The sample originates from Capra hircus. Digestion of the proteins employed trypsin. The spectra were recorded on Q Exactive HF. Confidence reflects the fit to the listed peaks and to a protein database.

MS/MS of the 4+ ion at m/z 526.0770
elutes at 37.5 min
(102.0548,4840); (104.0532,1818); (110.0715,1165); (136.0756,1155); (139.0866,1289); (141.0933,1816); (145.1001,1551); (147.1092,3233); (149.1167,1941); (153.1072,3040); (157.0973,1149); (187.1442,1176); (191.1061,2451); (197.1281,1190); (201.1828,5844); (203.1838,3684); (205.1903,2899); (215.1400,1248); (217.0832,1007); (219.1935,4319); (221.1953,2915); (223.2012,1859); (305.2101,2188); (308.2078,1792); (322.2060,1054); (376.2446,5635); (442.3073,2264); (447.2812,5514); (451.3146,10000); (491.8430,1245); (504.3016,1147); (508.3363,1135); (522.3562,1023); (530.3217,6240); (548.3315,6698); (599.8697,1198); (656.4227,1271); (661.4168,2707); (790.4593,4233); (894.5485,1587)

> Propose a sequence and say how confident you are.
[iTRAQ8plex]-AATLELSEVK[iTRAQ8plex]K[iTRAQ8plex] (0.99)

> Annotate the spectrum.
451.31 -> y_1, 548.33 -> b_3, 530.32 -> b_3-H2O, 376.24 -> b_1, 447.28 -> b_2, 102.05 -> imm E, 790.46 -> b_5, 661.42 -> b_4, 442.31 -> y_2++, 305.21 -> intact tag, 656.42 -> y_6++, 491.84 -> y_3++, 599.87 -> y_5++

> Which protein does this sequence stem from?
Golgin A3 (A0A8C2RJ11), residues 1200 to 1210 (not unique: other genes encoding it, 3).

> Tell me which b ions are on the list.
b1, b2, b3, b4 and b5.

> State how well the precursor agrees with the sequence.
Error -6.3 ppm vs. calculated m/z 526.0803.

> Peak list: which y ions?
y1, y2, y3, y5 and y6.